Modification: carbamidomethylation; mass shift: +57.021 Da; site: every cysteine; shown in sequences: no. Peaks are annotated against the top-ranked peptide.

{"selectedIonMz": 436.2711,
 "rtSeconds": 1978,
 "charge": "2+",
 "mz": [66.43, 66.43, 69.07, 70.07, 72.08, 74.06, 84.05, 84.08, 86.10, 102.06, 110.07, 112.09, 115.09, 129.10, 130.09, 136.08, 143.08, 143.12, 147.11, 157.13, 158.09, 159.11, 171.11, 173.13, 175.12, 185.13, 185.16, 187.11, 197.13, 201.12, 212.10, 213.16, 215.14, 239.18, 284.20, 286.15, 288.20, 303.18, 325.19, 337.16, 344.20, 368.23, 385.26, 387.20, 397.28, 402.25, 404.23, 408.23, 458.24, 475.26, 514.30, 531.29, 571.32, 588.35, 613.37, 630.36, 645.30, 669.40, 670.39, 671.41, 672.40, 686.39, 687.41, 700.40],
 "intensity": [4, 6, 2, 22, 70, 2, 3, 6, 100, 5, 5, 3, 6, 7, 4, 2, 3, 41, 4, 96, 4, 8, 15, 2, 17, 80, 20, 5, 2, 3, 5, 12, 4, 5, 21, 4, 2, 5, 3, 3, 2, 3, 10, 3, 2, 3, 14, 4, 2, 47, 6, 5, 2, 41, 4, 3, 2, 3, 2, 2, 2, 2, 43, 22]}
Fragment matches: Imm-V at 72.08, Imm-T at 74.06, Imm-L/I at 86.10, Imm-R-NH3 at 112.09, a2 at 157.13, y1-NH3 at 158.09, y1 at 175.12, b2 at 185.13, internal IV-CO at 185.16, internal IV at 213.16, b3 at 284.20, y3-NH3 at 286.15, y3 at 303.18, y4-NH3 at 387.20, b4 at 397.28, y4 at 404.23, y5-NH3 at 458.24, y5 at 475.26, y6-NH3 at 571.32, y6 at 588.35, y7-H2O at 669.40, y7-NH3 at 670.39, y7 at 687.41
Best candidate: AIVLATGAR
Estimated confidence: confident, 99%
Other candidates: n/a
Modified residues: none
Molecular formula: C38H70N12O11
Theoretical neutral mass: 870.5287 Da
Backbone bonds with an ion: 6 of 8
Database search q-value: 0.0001
Precursor neutral mass: 870.528 Da
Order not shown by the fragments: A1-I2, G7-A8
Probable co-eluting peptide: AVSVEPLR (2+), giving b2 at 171.11, y2 at 288.20, y3 at 385.26, y4 at 514.30, y5 at 613.37, y6 at 700.40

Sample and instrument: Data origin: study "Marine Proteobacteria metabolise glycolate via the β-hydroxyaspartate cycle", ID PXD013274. Biological source: Paracoccus denitrificans PD1222. Conditions of this sample: strain: PD1222; material: cells; time: mid-exponential phase; extract: SDS lysate, tryptic peptides (SP3). Protease used: trypsin. The peptides were measured on Q Exactive.